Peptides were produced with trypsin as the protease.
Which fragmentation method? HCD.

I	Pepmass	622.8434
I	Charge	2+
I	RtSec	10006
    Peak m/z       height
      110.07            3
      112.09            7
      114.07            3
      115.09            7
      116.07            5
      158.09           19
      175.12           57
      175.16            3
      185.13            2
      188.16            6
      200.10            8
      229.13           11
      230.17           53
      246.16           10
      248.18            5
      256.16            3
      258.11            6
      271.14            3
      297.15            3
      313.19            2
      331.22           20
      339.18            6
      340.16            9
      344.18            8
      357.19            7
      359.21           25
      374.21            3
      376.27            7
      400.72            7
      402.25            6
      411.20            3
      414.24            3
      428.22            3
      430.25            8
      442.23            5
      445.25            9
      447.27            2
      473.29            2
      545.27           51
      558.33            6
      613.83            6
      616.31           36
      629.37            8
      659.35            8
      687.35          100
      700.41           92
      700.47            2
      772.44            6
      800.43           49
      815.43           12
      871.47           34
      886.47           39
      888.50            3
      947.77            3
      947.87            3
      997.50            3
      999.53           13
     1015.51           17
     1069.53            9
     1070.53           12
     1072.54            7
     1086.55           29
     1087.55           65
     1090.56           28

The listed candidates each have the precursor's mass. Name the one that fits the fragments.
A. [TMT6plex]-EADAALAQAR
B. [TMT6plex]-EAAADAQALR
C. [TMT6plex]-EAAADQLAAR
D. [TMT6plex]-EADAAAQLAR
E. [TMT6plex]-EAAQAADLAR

A, peptide [TMT6plex]-EADAALAQAR.

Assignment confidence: 0.99
Labelled peaks: 112.09 is immonium R-NH3; 158.09 is y1-NH3; 175.12 is y1; 185.13 is AL internal; 200.10 is AQ internal; 229.13 is y2-NH3; 230.17 is tag ion; 246.16 is y2; 256.16 is AAL internal; 258.11 is ADA internal; 271.14 is AQA internal; 313.19 is LAQ internal; 331.22 is a1; 357.19 is y3-NH3; 359.21 is b1; 374.21 is y3; 402.25 is a2; 428.22 is y4-NH3; 430.25 is b2; 445.25 is y4; 545.27 is b3; 558.33 is y5; 613.83 is parent-H2O++; 616.31 is b4; 629.37 is y6; 659.35 is a5; 687.35 is b5; 700.41 is y7; 772.44 is a6; 800.43 is b6; 815.43 is y8; 871.47 is b7; 886.47 is y9; 999.53 is b8